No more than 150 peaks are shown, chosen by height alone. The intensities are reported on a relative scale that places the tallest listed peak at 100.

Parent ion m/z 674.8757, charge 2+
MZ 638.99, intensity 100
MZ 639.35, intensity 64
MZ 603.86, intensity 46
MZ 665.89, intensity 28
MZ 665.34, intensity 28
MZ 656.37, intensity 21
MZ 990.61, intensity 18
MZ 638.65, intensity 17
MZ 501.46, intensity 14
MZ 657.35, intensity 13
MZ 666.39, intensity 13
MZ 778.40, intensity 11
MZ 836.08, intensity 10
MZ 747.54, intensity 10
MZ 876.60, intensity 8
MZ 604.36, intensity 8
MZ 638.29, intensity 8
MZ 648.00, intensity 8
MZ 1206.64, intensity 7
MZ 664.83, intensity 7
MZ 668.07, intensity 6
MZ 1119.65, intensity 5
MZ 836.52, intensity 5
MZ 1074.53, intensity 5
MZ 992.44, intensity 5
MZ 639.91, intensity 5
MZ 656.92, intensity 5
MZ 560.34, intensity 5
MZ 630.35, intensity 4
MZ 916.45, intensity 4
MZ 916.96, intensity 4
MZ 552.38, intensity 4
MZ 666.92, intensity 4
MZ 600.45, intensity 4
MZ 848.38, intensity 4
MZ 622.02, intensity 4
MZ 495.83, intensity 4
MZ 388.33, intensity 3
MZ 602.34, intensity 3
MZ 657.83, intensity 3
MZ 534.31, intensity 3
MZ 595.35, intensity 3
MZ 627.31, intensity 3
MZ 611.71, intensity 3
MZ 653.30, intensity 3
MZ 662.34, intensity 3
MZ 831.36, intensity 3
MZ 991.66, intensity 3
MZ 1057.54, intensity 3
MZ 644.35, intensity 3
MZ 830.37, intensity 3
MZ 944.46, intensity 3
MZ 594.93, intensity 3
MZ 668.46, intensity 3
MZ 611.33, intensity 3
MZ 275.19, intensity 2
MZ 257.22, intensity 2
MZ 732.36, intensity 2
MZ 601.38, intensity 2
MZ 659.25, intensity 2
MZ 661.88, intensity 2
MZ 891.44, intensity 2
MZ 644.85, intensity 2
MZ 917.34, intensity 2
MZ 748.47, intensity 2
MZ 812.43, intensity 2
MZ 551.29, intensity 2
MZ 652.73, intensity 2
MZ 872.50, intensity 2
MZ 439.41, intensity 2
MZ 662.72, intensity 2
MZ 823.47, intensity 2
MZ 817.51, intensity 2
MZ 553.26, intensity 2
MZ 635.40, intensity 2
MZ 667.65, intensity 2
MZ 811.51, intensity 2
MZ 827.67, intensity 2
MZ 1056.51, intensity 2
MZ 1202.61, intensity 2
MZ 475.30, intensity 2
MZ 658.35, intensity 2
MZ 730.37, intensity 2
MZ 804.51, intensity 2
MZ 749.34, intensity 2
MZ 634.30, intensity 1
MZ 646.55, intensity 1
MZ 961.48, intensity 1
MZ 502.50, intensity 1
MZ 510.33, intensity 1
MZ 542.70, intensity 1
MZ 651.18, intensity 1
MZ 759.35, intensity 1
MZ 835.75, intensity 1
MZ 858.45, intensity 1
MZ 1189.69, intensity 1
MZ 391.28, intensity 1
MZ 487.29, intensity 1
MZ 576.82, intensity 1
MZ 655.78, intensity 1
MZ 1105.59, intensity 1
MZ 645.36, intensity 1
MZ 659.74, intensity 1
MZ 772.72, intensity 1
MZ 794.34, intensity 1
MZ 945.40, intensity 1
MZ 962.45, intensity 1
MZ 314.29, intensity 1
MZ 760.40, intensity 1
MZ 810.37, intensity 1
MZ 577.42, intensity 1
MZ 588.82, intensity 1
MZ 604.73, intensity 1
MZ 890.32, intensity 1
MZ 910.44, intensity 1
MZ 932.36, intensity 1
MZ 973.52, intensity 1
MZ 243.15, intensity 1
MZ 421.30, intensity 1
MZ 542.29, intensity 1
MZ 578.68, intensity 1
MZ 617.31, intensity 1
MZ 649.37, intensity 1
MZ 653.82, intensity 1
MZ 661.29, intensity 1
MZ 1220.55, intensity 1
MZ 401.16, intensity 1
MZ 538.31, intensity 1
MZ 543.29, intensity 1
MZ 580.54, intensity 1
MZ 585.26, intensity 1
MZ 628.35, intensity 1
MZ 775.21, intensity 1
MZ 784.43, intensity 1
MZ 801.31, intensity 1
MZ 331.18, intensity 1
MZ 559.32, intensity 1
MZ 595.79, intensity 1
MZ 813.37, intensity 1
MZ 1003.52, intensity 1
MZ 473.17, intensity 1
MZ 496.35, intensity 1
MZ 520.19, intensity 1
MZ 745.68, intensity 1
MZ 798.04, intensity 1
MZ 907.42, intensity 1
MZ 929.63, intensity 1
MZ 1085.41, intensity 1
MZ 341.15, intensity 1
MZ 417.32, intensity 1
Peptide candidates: {"AASENEFVLLKK": "99%"}
Mods: none | Molecular formula: C61H101N15O19 | Calculated monoisotopic mass: 1347.7398 Da | Mass error: -2.2 ppm | Measured neutral mass: 1347.737 Da | Residues the ladder does not order: none
Interpreted peaks: 275.19 y(2) +KK, 388.33 y(3) +L, 501.46 y(4) +L, 600.45 y(5) +V, 747.54 y(6) +F, 876.60 y(7) +E, 990.61 y(8) +N, 495.83 y(8)++, 1119.65 y(9) +E, 560.34 y(9)++, 1206.64 y(10) +S, 603.86 y(10)++, 639.35 y(11)++ +A, 602.34 b(6), 848.38 b(8) +FV, 1074.53 b(10) +LL, 257.22 y(2)-H2O, 732.36 b(7)-NH3, 830.37 b(8)-H2O, 831.36 b(8)-NH3, 944.46 b(9)-NH3, 1057.54 b(10)-NH3, 665.89 parent-H2O++, 502.50 y(4) iso1, 748.47 y(6) iso1, 945.40 b(9)-NH3 iso1, 991.66 y(8) iso1

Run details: The protease here was trypsin. Fragments were measured at unit resolution, so match them within 0.5 m/z.